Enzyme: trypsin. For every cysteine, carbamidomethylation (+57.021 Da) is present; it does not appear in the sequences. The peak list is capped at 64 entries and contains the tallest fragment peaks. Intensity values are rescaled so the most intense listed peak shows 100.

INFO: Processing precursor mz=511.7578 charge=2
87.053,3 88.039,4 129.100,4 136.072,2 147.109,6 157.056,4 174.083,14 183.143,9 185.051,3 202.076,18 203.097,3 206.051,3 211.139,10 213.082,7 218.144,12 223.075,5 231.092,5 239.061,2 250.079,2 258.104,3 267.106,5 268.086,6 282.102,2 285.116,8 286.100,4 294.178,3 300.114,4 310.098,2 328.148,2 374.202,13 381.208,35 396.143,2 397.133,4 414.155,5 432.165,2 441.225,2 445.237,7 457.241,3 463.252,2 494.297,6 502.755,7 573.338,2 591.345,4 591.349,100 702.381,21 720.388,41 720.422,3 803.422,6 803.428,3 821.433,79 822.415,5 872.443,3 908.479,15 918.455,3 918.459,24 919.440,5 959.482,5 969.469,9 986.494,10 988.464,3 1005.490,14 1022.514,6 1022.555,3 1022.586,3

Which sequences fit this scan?
NSTEPIYAK
Assignment confidence: 99%
Alternative assignments: -

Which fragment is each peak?
129.100 y1-H2O | 147.109 y1 | 218.144 y2 | 285.116 b3-H2O | 286.100 b3-NH3 | 328.148 internal TEP | 381.208 y3 | 414.155 b4-H2O | 432.165 b4 | 494.297 y4 | 502.755 precursor-H2O 2+ | 591.349 y5 | 702.381 y6-H2O | 720.388 y6 | 803.428 y7-H2O | 821.433 y7 | 908.479 y8 | 1022.514 precursor